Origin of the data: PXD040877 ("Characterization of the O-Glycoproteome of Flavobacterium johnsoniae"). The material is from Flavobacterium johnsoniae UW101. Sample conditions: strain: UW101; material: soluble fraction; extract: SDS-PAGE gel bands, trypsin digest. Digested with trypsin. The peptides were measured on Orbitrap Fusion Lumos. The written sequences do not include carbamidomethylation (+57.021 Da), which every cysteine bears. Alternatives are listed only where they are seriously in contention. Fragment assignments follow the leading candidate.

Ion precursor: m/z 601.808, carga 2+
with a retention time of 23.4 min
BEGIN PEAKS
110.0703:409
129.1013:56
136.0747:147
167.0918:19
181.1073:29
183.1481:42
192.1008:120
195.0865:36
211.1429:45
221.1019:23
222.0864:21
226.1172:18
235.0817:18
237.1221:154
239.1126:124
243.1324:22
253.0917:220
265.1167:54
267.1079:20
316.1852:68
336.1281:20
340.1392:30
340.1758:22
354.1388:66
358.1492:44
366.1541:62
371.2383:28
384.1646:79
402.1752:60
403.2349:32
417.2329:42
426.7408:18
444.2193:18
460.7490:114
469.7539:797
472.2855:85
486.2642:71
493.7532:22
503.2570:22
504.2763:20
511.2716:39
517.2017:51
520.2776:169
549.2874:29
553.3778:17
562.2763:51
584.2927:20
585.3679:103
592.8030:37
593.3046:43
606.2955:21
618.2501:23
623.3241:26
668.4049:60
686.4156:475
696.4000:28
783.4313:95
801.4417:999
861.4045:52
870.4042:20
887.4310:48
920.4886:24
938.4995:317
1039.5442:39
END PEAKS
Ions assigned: y3 (316.1852); y4 (472.2855); y5 (585.3679); y6 (686.4156); y7 (801.4417); y8 (938.4995); y8 2+ (469.7539); y9 (1039.5442); y9 2+ (520.2776); b2 (265.1167); b3 (402.1752); b4 (517.2017); b5 (618.2501); b7 (887.4310); b7 2+ (444.2193); b9 2+ (549.2874); y6-H2O (668.4049); y7-H2O (783.4313); y8-H2O (920.4886); y8-H2O 2+ (460.7490); y9-H2O 2+ (511.2716); b3-H2O (384.1646); b7-NH3 (870.4042); a2 (237.1221); parent-H2O 2+ (592.8030); PL-CO internal (183.1481); PL internal (211.1429); TH-H2O internal (221.1019); TH internal (239.1126); HD internal (253.0917); THD-H2O internal (336.1281); THD internal (354.1388); TIR internal (371.2383); DTIR internal (486.2642); imm. H (110.0703); imm. Y (136.0747); parent-H2O 2+ M+1 (593.3046)
Proposed peptide: YTHDTIRPLS
Confidence in the match: very high, 99%
Next best: -
Chemical formula: C53H83N15O17 | Matched intensity: 85% | Backbone bonds with an ion: 8 of 9 | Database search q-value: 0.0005 | Protein: Aconitase (Fjoh_1951, A5FII7) | Location: 731-740 | Specificity: one end was not made by the enzyme